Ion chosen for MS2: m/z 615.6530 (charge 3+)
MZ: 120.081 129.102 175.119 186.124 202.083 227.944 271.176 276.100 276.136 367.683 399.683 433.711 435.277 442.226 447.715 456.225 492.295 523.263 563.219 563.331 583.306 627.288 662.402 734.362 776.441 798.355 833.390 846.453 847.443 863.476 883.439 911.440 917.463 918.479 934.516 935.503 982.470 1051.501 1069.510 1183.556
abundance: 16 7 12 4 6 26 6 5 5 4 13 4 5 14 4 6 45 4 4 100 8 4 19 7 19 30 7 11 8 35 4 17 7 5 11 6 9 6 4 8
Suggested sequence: GAM(+15.99)LTHGNIASNVAGFLR (confidence 99%)
Precursor mass error: +0.5 ppm; Bonds covered: 11 of 17
Fragment matches: 175.12 (y1); 435.28 (y3); 492.30 (y4); 563.33 (y5); 662.40 (y6); 776.44 (y7); 863.48 (y8); 934.52 (y9); 276.10 (b3); 627.29 (b6); 798.36 (b8); 399.68 (b8++); 911.44 (b9); 456.23 (b9++); 982.47 (b10); 1069.51 (b11); 1183.56 (b12); 271.18 (y2-NH3); 846.45 (y8-NH3); 734.36 (b8-CH4SO); 847.44 (b9-CH4SO); 447.72 (b9-NH3++); 918.48 (b10-CH4SO); 1051.50 (b11-H2O); 202.08 (internal SN); 276.14 (internal AGF); 120.08 (imm(F))

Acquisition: Species listed for the study: Mus musculus and Heterocephalus glaber. Sample details: extract: in-gel tryptic digest. Digestion was done with trypsin. Spectra were recorded on Orbitrap Exploris 480 using HCD fragmentation.